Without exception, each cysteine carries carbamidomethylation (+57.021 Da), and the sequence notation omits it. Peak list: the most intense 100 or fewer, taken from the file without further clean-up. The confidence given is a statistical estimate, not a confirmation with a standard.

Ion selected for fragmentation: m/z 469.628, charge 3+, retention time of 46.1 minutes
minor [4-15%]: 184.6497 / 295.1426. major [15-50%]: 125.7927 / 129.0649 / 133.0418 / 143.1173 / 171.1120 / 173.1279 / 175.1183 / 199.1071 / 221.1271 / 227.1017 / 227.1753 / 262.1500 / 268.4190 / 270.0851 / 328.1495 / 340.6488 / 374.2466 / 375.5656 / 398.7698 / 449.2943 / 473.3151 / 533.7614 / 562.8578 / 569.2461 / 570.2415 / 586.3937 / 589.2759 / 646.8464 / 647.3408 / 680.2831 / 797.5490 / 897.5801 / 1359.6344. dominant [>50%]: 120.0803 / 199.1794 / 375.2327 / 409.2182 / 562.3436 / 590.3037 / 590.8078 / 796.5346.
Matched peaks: 143.1173 a2; 171.1120 b2; 175.1183 y1; 328.1495 int(PET); 374.2466 y3; 375.2327 y10 3+; 375.5656 y10 3+ 13C; 398.7698 y7 2+; 449.2943 y8 2+; 473.3151 y4; 562.3436 y10 2+; 586.3937 y5; 796.5346 y7; 897.5801 y8
Top hit: GLLPETPLIVKAR [99%]
Molecular formula: C65H115N17O17; Monoisotopic mass: 1405.8657 Da; Cleavages seen: 8 of 12; Source protein: Large ribosomal subunit protein uL15 (rpl-27a, Q9BKU5); Neutral mass: 1405.862 Da

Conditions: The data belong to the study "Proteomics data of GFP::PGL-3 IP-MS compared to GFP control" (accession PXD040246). In terms of species, the sample is from Caenorhabditis elegans. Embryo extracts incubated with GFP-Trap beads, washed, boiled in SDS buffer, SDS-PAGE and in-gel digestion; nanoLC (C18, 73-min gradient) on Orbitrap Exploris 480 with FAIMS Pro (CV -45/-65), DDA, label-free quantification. Sample details: material: embryos; treatment: heat stress (26 °C); extract: GFP-Trap immunoprecipitation. The enzyme used for digestion was trypsin. Instrument used: Orbitrap Exploris 480. Fragmentation used: HCD.